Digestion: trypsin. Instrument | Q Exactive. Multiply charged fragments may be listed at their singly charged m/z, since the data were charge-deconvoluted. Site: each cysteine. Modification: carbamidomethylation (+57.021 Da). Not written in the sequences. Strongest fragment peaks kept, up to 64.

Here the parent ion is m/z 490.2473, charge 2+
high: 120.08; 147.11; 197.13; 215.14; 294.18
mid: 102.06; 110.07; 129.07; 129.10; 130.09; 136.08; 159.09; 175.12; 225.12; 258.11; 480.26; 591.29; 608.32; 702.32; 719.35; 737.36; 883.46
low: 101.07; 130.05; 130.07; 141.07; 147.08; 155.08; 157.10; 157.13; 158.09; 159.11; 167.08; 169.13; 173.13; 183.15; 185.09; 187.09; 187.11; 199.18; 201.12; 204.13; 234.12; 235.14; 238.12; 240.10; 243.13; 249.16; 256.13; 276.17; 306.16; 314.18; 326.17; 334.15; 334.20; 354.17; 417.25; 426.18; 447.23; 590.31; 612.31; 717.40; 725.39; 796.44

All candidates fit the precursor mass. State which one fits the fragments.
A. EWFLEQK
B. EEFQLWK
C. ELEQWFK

Choice C, ELEQWFK. b and y ions that find a matching peak: 1 for A, 1 for B and 6 for C.

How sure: 99%
Interpreted peaks: 101.07: immonium Q, 102.06: a1+, 120.08: immonium F, 129.10: y1-H2O+, 130.09: y1-NH3+, 147.11: y1+, 159.09: immonium W, 215.14: a2+, 225.12: b2-H2O+, 240.10: int(EQ-H2O), 243.13: b2+, 258.11: int(EQ), 276.17: y2-H2O+, 294.18: y2+, 306.16: int(WF-CO), 334.15: int(WF), 354.17: b3-H2O+, 480.26: y3+, 591.29: y4-NH3+, 608.32: y4+, 719.35: y5-H2O+, 737.36: y5+